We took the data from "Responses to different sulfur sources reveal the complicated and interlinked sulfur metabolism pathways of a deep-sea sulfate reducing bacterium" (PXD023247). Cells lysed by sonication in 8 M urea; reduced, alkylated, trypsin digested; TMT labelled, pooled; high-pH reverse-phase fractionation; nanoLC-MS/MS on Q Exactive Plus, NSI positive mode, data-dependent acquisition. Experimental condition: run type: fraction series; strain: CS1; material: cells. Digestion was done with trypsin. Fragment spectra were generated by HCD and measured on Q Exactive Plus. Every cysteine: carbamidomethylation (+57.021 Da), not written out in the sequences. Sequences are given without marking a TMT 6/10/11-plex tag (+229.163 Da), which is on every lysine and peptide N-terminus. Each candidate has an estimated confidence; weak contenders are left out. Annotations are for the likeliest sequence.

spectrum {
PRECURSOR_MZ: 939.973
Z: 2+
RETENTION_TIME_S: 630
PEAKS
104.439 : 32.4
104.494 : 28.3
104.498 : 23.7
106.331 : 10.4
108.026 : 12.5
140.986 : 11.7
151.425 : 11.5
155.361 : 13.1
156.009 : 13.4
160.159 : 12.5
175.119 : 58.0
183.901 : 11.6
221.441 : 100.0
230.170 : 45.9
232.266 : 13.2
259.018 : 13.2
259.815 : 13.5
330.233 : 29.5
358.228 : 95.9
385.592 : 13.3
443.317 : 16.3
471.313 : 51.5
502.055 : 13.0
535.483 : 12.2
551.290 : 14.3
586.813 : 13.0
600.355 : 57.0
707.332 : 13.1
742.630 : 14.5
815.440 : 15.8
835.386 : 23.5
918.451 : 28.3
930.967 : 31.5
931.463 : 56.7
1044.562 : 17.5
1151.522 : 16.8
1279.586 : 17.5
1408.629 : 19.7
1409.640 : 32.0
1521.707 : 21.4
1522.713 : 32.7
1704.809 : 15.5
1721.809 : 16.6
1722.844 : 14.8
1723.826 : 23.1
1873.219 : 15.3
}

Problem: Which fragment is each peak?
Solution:
- 175.119: y1
- 230.170: intact tag
- 330.233: a1
- 358.228: b1
- 443.317: a2
- 471.313: b2
- 600.355: b3
- 707.332: y6
- 815.440: b5
- 835.386: y8
- 930.967: p-H2O++
- 931.463: p-NH3++
- 1044.562: b7
- 1151.522: y11
- 1279.586: y12
- 1408.629: y13
- 1409.640: y13 13C
- 1521.707: y14
- 1522.713: y14 13C
- 1704.809: b14

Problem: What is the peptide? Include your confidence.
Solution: QIEQSTQGATSQSER
ID confidence: 0.99